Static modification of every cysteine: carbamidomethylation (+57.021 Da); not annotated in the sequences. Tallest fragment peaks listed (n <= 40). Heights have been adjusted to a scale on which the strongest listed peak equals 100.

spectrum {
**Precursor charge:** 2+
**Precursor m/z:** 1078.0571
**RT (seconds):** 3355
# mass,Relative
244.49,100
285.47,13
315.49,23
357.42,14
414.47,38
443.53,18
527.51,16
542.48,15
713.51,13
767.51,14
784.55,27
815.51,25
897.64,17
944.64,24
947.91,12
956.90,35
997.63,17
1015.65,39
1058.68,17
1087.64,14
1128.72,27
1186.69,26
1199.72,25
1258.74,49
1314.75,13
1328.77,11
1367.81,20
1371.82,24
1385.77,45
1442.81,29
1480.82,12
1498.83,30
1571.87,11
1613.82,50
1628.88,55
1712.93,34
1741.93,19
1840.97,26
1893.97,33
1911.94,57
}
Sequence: AVNELGEAIAECKLDVKAPQ [99%]
Modified residues: only the fixed ones | Theoretical neutral mass: 2154.0991 Da | Error: +0.3 ppm | Share of listed intensity explained: 77% | Protein: Myosin-binding protein C, fast-type isoform X1 (MYBPC2, A0A6J0UT60) | Location: 1124-1143
What each peak is: 244.49 [y2], 1911.94 [b18], 1628.88 [y15], 1613.82 [b15], 1258.74 [y11], 1385.77 [b13], 414.47 [b4], 956.90 [b18^2+], 1712.93 [b16], 1893.97 [b18-H2O], 1498.83 [b14], 1442.81 [y13], 784.55 [b8], 1840.97 [b17], 1371.82 [y12], 315.49 [y3], 1367.81 [b13-H2O], 1741.93 [y16], 443.53 [y4], 1058.68 [y9], 897.64 [b9], 527.51 [b5], 542.48 [y5], 767.51 [b8-NH3], 713.51 [b7], 285.47 [b3], 1480.82 [b14-H2O], 1571.87 [y14]

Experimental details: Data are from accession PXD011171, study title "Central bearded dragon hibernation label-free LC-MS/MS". Sampled organism(s): Pogona vitticeps. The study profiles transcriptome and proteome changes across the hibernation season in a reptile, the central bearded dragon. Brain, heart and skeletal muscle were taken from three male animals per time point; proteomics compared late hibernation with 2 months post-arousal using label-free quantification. Protein digestion was performed with trypsin. Instrument: Orbitrap Fusion Lumos. Fragment masses are of low resolution, good to about 0.5 m/z.